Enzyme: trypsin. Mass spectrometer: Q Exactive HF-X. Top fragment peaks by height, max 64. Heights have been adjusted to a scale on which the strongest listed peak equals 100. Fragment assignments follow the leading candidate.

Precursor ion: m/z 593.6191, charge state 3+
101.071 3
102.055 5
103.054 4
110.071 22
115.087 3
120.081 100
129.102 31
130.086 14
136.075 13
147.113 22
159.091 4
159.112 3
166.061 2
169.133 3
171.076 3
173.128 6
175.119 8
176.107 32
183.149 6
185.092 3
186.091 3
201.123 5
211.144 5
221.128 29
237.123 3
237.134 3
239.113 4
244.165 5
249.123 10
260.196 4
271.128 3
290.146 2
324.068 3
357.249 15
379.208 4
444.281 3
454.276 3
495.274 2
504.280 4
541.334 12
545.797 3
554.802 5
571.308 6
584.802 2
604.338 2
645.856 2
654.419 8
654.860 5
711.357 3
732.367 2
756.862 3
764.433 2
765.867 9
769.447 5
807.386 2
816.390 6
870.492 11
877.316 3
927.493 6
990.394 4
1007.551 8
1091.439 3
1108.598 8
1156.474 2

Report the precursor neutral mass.
Multiplying (m/z − 1.00728) by 3 gives a neutral mass of 1777.835 Da.

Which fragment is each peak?
110.071 -> imm H | 120.081 -> imm F | 129.102 -> y(1)-18 | 130.086 -> y(1)-17 | 147.113 -> y(1) | 173.128 -> internal TV-28 | 183.149 -> internal LP-28 | 185.092 -> internal PS | 201.123 -> internal TV | 211.144 -> internal LP | 221.128 -> a(2) | 239.113 -> internal TH | 249.123 -> b(2) | 260.196 -> y(2) | 324.068 -> internal TC[Cysteinyl] | 357.249 -> y(3) | 444.281 -> y(4) | 495.274 -> y(9)-18(2+) | 504.280 -> y(9)(2+) | 541.334 -> y(5) | 545.797 -> y(10)-18(2+) | 554.802 -> y(10)(2+) | 604.338 -> y(11)(2+) | 645.856 -> y(12)-18(2+) | 654.419 -> y(6) | 654.860 -> y(12)(2+) | 756.862 -> y(13)-18(2+) | 765.867 -> y(13)(2+) | 769.447 -> y(7) | 807.386 -> y(14)-18(2+) | 816.390 -> y(14)(2+) | 870.492 -> y(8) | 1007.551 -> y(9) | 1108.598 -> y(10)

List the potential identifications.
FTC[Cysteinyl]TVTHTDLPSPLK (probable)